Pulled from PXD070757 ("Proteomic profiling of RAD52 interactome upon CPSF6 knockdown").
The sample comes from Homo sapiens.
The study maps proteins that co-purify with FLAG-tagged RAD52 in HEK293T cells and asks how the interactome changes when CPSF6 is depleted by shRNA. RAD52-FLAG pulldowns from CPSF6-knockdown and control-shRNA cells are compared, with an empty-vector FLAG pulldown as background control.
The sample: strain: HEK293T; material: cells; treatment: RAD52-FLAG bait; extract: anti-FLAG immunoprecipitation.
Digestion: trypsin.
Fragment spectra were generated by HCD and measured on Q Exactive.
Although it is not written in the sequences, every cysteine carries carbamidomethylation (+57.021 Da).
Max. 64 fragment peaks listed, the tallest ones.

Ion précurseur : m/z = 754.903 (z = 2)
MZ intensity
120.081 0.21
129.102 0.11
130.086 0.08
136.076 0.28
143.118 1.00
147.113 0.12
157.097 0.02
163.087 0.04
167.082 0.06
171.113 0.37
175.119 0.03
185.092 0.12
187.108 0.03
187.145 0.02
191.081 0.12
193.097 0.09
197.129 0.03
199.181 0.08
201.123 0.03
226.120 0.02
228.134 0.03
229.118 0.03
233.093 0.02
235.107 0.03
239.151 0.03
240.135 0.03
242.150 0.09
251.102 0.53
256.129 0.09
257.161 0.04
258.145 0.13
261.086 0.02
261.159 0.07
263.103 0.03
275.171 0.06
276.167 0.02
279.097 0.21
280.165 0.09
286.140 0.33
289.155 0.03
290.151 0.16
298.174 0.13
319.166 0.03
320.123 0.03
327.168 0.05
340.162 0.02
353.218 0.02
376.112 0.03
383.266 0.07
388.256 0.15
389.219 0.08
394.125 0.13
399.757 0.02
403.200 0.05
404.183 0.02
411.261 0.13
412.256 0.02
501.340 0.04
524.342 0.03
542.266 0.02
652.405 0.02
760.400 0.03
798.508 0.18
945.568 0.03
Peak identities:
147.11: y1 +K
275.17: y2 +Q
388.26: y3 +L
501.34: y4 +I
798.51: y7 +PSL
399.76: y7++
945.57: y8 +F
171.11: b2 +GI
286.14: b3 +D
129.10: y1-H2O
130.09: y1-NH3
257.16: y2-H2O
143.12: a2
258.15: a3
157.10: int(PS-CO)
167.08: int(PS-H2O)
185.09: int(PS)
201.12: int(SL)
229.12: int(ID)
235.11: int(DF-CO)
242.15: int(LQ)
251.10: int(DY-CO)
263.10: int(DF)
279.10: int(DY)
280.17: int(PSL-H2O)
298.17: int(PSL)
394.13: int(DYD)
411.26: int(PSLI)
524.34: int(PSLIL)
652.41: int(PSLILQ)
120.08: imm F
136.08: imm Y
Sequence: GIDYDFPSLILQK, probability 99%
Share of listed intensity explained: 77%; Source protein: MKI67 FHA domain-interacting nucleolar phosphoprotein (NIFK, Q9BYG3); Protein positions: 180-192; Taxon: Homo sapiens; Order taken from the database: G1-I2, Y4-D5, P7-L9